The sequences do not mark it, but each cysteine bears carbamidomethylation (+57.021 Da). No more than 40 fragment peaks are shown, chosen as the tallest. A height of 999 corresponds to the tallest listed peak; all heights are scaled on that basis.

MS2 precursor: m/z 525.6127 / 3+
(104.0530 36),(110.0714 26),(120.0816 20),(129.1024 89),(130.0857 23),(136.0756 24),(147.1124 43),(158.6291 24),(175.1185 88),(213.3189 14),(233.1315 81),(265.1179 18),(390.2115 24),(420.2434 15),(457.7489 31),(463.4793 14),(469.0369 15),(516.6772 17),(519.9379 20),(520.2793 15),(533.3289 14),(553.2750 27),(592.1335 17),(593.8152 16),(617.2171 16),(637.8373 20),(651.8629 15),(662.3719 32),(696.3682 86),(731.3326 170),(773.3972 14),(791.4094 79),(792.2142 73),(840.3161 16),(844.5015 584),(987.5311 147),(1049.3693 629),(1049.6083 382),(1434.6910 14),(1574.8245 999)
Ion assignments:
m/z 175.1185: y(1) +R
m/z 844.5015: y(7)
m/z 637.8373: y(11)++
m/z 731.3326: b(7)
m/z 519.9379: parent-NH3+++
m/z 1574.8245: parent
Ranking:
* SGRLSDDSRELLAR - toss-up

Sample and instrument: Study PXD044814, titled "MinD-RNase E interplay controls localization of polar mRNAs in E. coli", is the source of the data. Taxon: Escherichia coli. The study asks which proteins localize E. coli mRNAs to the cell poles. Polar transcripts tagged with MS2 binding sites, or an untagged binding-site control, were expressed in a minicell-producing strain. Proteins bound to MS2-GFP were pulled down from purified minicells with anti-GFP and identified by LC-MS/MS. The sample: strain: chi1488 (minicell-producing); material: minicells (cell poles); extract: anti-GFP pull-down of MS2-GFP-bound RNA, on-bead tryptic digest. The protease here was trypsin. Acquired on Q Exactive Plus. Multiply charged fragments may be listed at their singly charged m/z, since the data were charge-deconvoluted.